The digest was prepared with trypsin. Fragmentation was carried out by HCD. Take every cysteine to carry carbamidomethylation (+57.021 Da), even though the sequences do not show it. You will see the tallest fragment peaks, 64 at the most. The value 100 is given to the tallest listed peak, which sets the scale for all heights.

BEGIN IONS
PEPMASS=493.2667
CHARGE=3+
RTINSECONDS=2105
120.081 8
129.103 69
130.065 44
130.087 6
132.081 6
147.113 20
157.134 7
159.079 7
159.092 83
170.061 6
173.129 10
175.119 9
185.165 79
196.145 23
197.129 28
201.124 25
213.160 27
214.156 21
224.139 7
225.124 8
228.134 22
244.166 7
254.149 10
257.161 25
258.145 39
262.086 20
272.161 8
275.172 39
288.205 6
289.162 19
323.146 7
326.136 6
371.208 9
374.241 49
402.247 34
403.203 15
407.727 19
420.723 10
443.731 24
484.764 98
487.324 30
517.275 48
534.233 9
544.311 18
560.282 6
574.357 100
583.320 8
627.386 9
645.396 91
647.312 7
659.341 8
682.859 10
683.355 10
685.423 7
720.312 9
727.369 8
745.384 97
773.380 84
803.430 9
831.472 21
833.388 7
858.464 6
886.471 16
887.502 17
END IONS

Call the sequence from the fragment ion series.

With m/z 493.2667 and charge 3+, the precursor has a neutral mass of 1476.778 Da.

y series, read from the C-terminus, beginning at water plus a proton (19.018):
y1 147.113: +128.095 = K
y2 275.172: +128.059 = Q
y3 374.241: +99.069 = V
y4 487.324: +113.083 = L/I
y5 574.357: +87.033 = S
y6 645.396: +71.039 = A
y7 831.472: +186.076 = W
Remainder from the last y ion to MH+: 646.31 = a stretch that the mass alone does not identify

Series: b; read from: N-terminus; start: a proton (1.007):
b 560.282: +559.275 = a stretch that the mass alone does not identify
b 647.312: +87.030 = S
b 833.388: +186.076 = W

The steps fix <gap 559.275>SWASLVQK, where a mass stands for residues that they leave open. Read L as L or I.

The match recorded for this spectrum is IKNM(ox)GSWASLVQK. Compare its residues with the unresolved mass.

IKNM(ox)G weighs 559.279, for the gap of 559.275.
Its calculated mass is 1476.776 Da, and the precursor gives 1476.778.

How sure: 0.99
Assignments:
  147.113 y1+
  275.172 y2+
  374.241 y3+
  487.324 y4+
  244.166 y4++
  574.357 y5+
  645.396 y6+
  831.472 y7+
  682.859 y12++
  560.282 b5+
  647.312 b6+
  833.388 b7+
  129.103 y1-H2O+
  130.087 y1-NH3+
  257.161 y2-H2O+
  258.145 y2-NH3+
  627.386 y6-H2O+
  407.727 y7-NH3++
  583.320 b6-CH4SO+
  254.149 internal ASL-H2O
  272.161 internal ASL
  159.092 imm W
  683.355 y12++ isotope